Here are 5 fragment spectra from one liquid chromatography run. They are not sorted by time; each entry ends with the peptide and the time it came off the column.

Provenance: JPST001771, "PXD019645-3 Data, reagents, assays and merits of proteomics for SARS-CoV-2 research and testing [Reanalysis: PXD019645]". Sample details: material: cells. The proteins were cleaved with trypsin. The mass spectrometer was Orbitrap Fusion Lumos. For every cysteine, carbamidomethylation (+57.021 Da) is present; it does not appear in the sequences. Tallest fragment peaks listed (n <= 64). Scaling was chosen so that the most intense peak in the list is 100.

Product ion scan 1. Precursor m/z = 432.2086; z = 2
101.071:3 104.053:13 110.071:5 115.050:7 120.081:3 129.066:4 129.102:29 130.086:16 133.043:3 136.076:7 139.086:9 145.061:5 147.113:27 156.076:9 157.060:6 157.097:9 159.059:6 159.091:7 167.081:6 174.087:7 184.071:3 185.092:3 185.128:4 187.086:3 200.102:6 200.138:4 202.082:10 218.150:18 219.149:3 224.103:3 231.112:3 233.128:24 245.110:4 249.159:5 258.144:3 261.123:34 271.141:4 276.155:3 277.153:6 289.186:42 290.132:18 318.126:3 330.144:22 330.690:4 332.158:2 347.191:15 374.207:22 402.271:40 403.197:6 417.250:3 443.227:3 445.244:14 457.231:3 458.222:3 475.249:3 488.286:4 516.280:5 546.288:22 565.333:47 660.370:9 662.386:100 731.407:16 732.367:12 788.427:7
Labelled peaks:
147.113,y1 +K
276.155,y2 +E
347.191,y3 +A
475.249,y4 +Q
546.288,y5 +A
732.367,y6 +W
318.126,b2 +MW
129.102,y1-H2O
130.086,y1-NH3
258.144,y2-H2O
458.222,y4-NH3
290.132,a2
101.071,imm Q
104.053,imm M
159.091,imm W
Match: MWAQAEK, 0.99
Elution time: 4.6 minutes

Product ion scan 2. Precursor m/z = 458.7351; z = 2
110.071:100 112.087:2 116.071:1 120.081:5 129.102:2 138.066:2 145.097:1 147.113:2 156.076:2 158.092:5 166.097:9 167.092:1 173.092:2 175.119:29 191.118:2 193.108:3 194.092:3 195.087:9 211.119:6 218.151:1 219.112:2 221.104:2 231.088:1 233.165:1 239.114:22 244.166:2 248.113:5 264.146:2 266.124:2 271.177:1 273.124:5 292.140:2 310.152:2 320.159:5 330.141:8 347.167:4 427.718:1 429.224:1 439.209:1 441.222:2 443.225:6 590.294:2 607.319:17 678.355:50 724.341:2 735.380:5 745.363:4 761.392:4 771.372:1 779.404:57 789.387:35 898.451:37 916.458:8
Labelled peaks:
175.119,y1 +R
347.167,y3 +GD
607.319,y5 +FI
678.355,y6 +A
779.404,y7 +T
239.114,b2 +HT
310.152,b3 +A
158.092,y1-NH3
330.141,y3-NH3
443.225,y4-NH3
590.294,y5-NH3
761.392,y7-H2O
221.104,b2-H2O
292.140,b3-H2O
439.209,b4-H2O
724.341,b7-H2O
211.119,a2
916.458,p
145.097,int TA-CO
173.092,int TA
191.118,int AF-CO
219.112,int AF
320.159,int TAF
110.071,imm H
112.087,imm R-NH3
120.081,imm F
Match: HTAFIGDR, 0.99
Elution time: 4.1 minutes

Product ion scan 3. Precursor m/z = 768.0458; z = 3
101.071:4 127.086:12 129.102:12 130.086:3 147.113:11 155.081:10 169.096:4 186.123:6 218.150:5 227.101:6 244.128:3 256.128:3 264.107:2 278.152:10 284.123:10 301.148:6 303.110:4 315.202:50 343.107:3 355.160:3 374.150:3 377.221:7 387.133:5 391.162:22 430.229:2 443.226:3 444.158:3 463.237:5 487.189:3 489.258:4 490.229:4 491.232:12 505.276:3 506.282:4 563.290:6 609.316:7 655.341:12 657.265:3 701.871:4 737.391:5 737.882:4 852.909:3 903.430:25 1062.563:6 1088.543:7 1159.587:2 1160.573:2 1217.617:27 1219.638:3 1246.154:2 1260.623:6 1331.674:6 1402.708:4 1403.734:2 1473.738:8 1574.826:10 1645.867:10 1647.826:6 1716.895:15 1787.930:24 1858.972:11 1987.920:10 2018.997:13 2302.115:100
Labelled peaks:
147.113,y1 +K
218.150,y2 +A
315.202,y3 +P
430.229,y4 +D
655.341,y7 +GPA
1217.617,y12
609.316,y12²⁺
701.871,y14²⁺ +GK
737.391,y15²⁺ +A
1574.826,y16 +T
1645.867,y17 +A
1716.895,y18 +A
1787.930,y19 +A
1858.972,y20 +A
2018.997,y21 +C
155.081,b2 +GP
284.123,b3 +E
444.158,b4 +C
657.265,b7 +AAA
852.909,b18²⁺
1987.920,b21 +PAD
129.102,y1-H2O
130.086,y1-NH3
127.086,a2
256.128,a3
2302.115,p
169.096,int PA
186.123,int GK
227.101,int PE
244.128,int AAT
301.148,int ATAG
303.110,int CAA
355.160,int ADPA
374.150,int CAAA
387.133,int PEC
563.290,int PPRPD
Match: GPECAAAATAGKPPRPDGPADPAK, 0.99
Elution time: 5.1 minutes

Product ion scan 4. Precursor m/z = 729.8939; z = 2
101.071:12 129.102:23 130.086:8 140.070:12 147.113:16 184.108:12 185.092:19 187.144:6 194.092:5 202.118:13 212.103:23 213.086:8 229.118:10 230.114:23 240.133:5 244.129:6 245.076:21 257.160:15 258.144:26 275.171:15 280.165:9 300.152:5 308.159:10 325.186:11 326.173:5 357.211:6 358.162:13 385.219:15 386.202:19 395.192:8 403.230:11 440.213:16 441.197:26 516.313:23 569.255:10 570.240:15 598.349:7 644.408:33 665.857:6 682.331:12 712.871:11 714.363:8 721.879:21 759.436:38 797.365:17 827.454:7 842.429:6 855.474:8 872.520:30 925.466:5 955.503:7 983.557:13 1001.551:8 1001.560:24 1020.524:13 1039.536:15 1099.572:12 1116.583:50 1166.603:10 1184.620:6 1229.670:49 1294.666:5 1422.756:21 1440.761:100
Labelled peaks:
147.113,y1 +K
275.171,y2 +Q
403.230,y3 +Q
516.313,y4 +L
644.408,y5 +K
759.436,y6 +D
872.520,y7 +L
1001.560,y8 +E
1116.583,y9 +D
1229.670,y10 +L
665.857,y11²⁺ +T
230.114,b2 +QT
1184.620,b10
129.102,y1-H2O
130.086,y1-NH3
257.160,y2-H2O
258.144,y2-NH3
385.219,y3-H2O
386.202,y3-NH3
983.557,y8-H2O
1099.572,y9-NH3
212.103,b2-H2O
213.086,b2-NH3
325.186,b3-H2O
326.173,b3-NH3
440.213,b4-H2O
441.197,b4-NH3
569.255,b5-H2O
570.240,b5-NH3
682.331,b6-H2O
797.365,b7-H2O
925.466,b8-H2O
1039.536,b9-NH3
1166.603,b10-H2O
1294.666,b11-H2O
101.071,a1
202.118,a2
229.118,int LD
244.129,int DK
245.076,int DE
357.211,int LDK
358.162,int LDE
Match: QTLDELDKLQQK, 0.99
Elution time: 7.9 minutes

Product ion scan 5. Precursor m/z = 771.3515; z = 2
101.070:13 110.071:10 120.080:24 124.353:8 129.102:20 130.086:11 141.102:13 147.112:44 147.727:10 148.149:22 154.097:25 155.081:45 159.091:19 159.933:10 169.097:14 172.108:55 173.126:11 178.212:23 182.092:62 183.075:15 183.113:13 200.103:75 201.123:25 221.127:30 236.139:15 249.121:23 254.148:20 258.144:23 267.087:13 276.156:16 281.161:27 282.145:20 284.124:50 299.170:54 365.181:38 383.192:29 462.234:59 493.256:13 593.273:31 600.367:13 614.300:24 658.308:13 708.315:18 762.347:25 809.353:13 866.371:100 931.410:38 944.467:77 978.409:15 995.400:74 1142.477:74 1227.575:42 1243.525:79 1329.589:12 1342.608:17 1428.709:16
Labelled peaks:
147.112,y1 +K
276.156,y2 +E
462.234,y3 +W
593.273,y4 +M
809.353,y6 +TD
866.371,y7 +G
995.400,y8 +E
1142.477,y9 +F
1243.525,y10 +T
1342.608,y11 +V
200.103,b2 +QA
299.170,b3 +V
129.102,y1-H2O
130.086,y1-NH3
258.144,y2-H2O
182.092,b2-H2O
183.075,b2-NH3
281.161,b3-H2O
282.145,b3-NH3
383.192,b4-NH3
931.410,b9-H2O
101.070,a1
172.108,a2
762.347,p-H2O²⁺
173.126,int VT-CO
183.113,int VT-H2O
201.123,int VT
221.127,int TF-CO
249.121,int TF
120.080,imm F
159.091,imm W
Match: QAVTFEGTDMWEK, 0.99
Elution time: 11.0 minutes